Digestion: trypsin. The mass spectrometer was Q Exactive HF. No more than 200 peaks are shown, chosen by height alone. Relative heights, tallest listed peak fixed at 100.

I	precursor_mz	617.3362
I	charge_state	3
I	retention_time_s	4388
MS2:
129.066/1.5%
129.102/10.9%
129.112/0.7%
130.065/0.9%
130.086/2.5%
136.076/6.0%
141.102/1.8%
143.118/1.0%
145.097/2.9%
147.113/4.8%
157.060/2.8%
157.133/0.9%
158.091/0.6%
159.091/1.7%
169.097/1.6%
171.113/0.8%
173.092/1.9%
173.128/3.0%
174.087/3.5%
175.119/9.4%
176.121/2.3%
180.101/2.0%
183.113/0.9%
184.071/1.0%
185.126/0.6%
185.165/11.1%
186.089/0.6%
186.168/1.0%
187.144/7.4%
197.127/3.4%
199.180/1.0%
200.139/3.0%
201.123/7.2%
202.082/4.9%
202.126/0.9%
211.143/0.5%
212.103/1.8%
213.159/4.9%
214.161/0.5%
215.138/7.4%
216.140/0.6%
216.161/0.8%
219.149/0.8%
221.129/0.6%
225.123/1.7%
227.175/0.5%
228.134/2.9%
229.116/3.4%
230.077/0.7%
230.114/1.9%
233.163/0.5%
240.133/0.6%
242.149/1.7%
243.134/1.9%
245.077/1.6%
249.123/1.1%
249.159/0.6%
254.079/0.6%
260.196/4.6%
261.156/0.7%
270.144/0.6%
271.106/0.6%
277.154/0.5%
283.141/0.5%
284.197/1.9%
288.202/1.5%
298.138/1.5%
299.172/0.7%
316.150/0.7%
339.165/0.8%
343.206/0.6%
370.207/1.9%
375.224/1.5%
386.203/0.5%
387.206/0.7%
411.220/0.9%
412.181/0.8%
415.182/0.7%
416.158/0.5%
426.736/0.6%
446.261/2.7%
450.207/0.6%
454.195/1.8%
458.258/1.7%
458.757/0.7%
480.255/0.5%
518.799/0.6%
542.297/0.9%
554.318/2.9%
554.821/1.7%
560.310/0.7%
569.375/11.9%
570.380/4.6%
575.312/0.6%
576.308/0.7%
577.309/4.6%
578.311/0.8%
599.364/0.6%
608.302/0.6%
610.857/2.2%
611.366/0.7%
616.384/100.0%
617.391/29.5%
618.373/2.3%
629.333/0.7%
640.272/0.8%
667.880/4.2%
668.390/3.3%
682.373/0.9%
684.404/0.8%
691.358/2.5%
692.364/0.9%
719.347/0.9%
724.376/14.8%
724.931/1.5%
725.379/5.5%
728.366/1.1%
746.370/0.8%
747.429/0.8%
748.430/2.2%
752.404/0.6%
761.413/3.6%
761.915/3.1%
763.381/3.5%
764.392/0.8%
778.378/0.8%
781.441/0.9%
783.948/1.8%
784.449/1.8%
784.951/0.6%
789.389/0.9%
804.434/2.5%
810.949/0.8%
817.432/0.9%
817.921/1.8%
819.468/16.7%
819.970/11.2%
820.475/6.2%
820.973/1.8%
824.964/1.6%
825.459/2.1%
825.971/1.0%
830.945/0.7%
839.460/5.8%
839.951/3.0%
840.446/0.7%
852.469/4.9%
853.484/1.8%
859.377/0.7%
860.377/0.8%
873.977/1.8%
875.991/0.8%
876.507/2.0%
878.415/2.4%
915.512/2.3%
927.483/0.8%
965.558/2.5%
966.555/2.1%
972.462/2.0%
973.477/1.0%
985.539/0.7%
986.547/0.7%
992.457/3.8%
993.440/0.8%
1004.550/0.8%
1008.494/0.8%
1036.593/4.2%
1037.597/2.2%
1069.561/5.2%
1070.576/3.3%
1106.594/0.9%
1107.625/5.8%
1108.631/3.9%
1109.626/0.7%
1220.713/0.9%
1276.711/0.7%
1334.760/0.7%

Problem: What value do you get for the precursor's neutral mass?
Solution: 1848.987 Da [(m/z − 1.00728) × 3].

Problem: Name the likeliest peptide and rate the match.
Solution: {"NSSNINIAAIKPFFTGR": "confident"}

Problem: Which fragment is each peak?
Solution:
  129.112 imm R
  158.091 y(1)-NH3
  174.087 a(2)
  175.119 y(1)
  176.121 y(1) 13C
  184.071 b(2)-H2O
  202.082 b(2)
  271.106 b(3)-H2O
  299.172 int. NIA
  370.207 int. NIAA
  426.736 y(7)++
  480.255 y(4)
  518.799 y(9)++
  554.318 y(10)++
  554.821 y(10)++ 13C
  610.857 y(11)++
  667.880 y(12)++
  724.376 y(6)
  725.379 y(6) 13C
  781.441 y(14)++
  824.964 y(15)++
  825.459 y(15)++ 13C
  852.469 y(7)
  965.558 y(8)
  966.555 y(8) 13C
  1036.593 y(9)
  1037.597 y(9) 13C
  1107.625 y(10)
  1108.631 y(10) 13C
  1109.626 y(10) 13C2
  1220.713 y(11)
  1334.760 y(12)

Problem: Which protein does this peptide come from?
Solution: Bacterial surface antigen (D15) domain-containing protein (A0A7M7GK82), residues 187 to 203 (shared; other genes: 1).